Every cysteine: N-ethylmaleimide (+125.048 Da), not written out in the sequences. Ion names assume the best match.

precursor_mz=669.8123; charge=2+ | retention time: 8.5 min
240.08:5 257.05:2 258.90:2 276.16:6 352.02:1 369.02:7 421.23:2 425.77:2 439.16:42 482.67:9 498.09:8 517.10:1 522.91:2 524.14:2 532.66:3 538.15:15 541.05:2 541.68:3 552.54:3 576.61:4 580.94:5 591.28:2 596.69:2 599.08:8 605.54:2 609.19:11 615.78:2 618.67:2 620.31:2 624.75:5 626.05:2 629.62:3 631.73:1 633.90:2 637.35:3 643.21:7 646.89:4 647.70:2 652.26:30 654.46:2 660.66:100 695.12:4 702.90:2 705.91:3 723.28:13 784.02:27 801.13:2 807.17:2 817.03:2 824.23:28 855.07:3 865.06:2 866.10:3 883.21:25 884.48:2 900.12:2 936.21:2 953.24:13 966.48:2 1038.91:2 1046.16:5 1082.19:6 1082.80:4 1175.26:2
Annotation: 240.08 -> b2-NH3, 258.90 -> y2-NH3, 276.16 -> y2, 369.02 -> b3-NH3, 421.23 -> y3-H2O, 439.16 -> y3, 498.09 -> b4-NH3, 538.15 -> y4, 541.68 -> y9^2+, 599.08 -> b5-NH3, 609.19 -> y5, 660.66 -> precursor-H2O^2+, 723.28 -> y6, 784.02 -> b7-NH3, 824.23 -> y7, 883.21 -> b8-NH3, 936.21 -> y8-NH3, 953.24 -> y8
Best hit: QQEETNAVYEK
Conf.: confident, 99%
Monoisotopic mass: 1337.6099 Da; Mass error: +0.1 ppm; Backbone bonds with an ion: 8 of 10; Measured neutral mass: 1337.610 Da; Stretches of unproven order: E10-K11

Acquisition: Protein cleavage by trypsin. The peptide ions were fragmented by CID; the mass spectrometer was Orbitrap Fusion Lumos. MS2 resolution: low (0.5 m/z tolerance).